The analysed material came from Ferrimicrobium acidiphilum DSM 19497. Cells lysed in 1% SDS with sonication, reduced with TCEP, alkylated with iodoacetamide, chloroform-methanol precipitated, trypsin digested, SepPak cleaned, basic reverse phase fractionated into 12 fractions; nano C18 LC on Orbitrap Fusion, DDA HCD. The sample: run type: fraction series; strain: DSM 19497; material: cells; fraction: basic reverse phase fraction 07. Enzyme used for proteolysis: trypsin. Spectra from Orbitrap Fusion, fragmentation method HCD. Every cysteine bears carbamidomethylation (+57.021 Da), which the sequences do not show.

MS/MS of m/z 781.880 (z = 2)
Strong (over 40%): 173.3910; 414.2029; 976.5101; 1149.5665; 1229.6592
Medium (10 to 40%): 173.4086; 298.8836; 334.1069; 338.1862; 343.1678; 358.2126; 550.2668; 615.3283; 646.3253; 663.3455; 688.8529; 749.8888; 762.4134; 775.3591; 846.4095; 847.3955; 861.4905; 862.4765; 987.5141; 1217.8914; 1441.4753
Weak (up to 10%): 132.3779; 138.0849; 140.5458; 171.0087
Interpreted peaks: 338.1862 (y2); 550.2668 (y4); 663.3455 (y5); 762.4134 (y6); 861.4905 (y7); 976.5101 (y8); 1229.6592 (y11); 615.3283 (y11 2+); 688.8529 (y12 2+); 334.1069 (b3); 646.3253 (y5-NH3)
Top candidate: ADM(+15.99)PGVDVVLPDYR
Assignment confidence: almost certain, 99%
PTMs: oxidation on M3; Monoisotopic mass: 1561.7446 Da; Cleavages seen: 8 of 13; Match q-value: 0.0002; Species: Ferrimicrobium acidiphilum; Measured neutral mass: 1561.745 Da; Order not shown by the fragments: A1-D2, P4-V6, P11-D12, Y13-R14